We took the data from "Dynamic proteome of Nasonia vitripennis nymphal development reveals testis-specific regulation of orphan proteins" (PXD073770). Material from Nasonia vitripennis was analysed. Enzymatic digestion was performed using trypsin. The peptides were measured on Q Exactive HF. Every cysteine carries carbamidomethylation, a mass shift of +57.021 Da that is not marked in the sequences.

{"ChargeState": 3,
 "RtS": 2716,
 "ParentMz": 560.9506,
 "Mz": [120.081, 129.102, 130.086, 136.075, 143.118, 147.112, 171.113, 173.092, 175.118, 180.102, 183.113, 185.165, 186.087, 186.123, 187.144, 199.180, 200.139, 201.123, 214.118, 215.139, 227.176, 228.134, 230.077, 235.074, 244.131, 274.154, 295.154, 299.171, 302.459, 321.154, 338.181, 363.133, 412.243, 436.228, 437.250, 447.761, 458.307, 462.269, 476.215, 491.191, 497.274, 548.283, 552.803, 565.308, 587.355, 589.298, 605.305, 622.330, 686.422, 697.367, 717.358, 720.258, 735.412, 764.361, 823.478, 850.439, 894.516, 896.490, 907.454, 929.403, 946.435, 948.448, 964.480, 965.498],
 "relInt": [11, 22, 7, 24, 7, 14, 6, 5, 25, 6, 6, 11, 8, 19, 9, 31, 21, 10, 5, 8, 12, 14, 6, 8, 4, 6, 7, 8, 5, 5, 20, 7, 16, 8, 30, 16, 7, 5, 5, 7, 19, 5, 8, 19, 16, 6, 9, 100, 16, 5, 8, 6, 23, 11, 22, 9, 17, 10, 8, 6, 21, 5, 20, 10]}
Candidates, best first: {"IISM(ox)QQGGDLGQVYR": 0.99}
Monoisotopic mass: 1679.8301 Da
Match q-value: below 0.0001
Stretches of unproven order: S3-Q5
Identified fragments:
622.33  y5
199.18  a2
437.25  y3
175.12  y1
136.08  imm(Y)
735.41  y6
946.44  b9
200.14  QV-CO internal
964.48  y9
338.18  y2
565.31  y4
228.13  QV internal
227.18  b2
201.12  IS internal
850.44  y7
605.31  y5-NH3
235.07  SM(ox) internal
907.45  y8
186.09  QG internal
717.36  b6
299.17  LGQ internal
363.13  SM(ox)Q internal
143.12  LG-CO internal
491.19  SM(ox)QQ internal
589.30  b5
171.11  LG internal
929.40  b9-NH3
230.08  GGD internal
183.11  IS-H2O internal
476.22  ISM(ox)Q internal
548.28  y4-NH3
321.15  y2-NH3